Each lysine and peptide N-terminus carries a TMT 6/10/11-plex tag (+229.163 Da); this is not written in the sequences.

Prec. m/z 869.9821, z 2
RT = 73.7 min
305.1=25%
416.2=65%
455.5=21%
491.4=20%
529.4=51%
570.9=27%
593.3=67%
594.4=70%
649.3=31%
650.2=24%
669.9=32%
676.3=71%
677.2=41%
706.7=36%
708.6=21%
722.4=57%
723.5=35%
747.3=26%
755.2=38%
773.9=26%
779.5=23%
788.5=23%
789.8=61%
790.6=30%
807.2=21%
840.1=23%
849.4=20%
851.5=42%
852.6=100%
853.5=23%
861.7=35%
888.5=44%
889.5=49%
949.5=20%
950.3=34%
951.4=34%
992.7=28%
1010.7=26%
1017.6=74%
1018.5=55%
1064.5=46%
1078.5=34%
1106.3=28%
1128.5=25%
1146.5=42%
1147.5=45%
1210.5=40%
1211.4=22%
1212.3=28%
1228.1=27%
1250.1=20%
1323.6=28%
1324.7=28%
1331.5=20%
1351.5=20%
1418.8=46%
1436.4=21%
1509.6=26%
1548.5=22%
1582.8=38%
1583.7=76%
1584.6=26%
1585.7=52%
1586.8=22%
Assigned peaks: 593.3 [y5], 722.4 [y6], 851.5 [y7], 950.3 [y8], 1210.5 [y10], 1323.6 [y11], 416.2 [b2], 529.4 [b3], 676.3 [b4], 888.5 [b6], 1017.6 [b7], 1146.5 [b8], 305.1 [y2-NH3], 1128.5 [b8-H2O], 677.2 [b4 isotope], 1018.5 [b7 isotope], 1211.4 [y10 isotope], 1324.7 [y11 isotope]
Proposed peptide: GELFLVEETGLFR (prob. 0.99)
Modified residues: only the fixed ones | Error: -0.4 ppm | Explained intensity: 35% | Bond coverage: 7 of 12 | Protein: Rho guanine nucleotide exchange factor 16 (ARHGEF16, Q5VV41) | Residues: 506-518 | Species: Homo sapiens | Measured neutral mass: 1737.950 Da | Stretches of unproven order: G1-E2, T9-R13

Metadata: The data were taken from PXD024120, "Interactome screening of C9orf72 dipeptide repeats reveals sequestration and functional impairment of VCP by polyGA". In terms of species, the sample is from Homo sapiens. Experimental condition: strain: HEK293T; material: cells; extract: streptavidin pull-down of biotinylated proteins; mixed conditions: BioID2 alone, BioID2-polyGP, -polyGA, -polyPA, -polyGR, -polyPR, pools. Proteolysis was carried out with trypsin. Spectra were recorded on Orbitrap Fusion Lumos using CID fragmentation. Fragment masses are of low resolution, good to about 0.5 m/z.